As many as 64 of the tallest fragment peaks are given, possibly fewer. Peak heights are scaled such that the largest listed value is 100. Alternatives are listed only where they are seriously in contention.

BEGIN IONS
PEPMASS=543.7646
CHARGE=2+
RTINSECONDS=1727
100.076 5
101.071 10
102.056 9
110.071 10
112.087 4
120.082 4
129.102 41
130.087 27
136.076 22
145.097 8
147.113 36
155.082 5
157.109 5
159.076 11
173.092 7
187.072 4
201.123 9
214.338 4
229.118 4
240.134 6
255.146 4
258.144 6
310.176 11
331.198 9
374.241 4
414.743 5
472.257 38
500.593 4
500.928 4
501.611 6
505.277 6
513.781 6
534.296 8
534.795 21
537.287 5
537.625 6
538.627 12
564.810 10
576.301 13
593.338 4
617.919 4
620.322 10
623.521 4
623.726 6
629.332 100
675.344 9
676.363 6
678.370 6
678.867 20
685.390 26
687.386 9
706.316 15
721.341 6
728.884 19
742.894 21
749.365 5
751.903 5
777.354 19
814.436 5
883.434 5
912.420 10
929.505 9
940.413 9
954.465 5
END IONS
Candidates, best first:
* RADFSEAYK (prob. 55%)
Measured neutral mass: 1085.515 Da
Peaks accounted for:
Imm-E: 102.056
Imm-R-NH3: 112.087
Imm-F: 120.082
y1-H2O: 129.102
y1-NH3: 130.087
Imm-Y: 136.076
y1: 147.113
y2: 310.176
b6: 706.316
b7: 777.354
a8: 912.420
b8: 940.413

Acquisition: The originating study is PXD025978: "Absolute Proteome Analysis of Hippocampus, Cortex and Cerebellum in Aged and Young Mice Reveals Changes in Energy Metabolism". Sample origin: Mus musculus. Sample details: strain: C57BL/10J; extract: SDS lysate, MED FASP LysC and trypsin digest. Digest: trypsin. Recorded with HCD fragmentation (instrument: Q Exactive HF).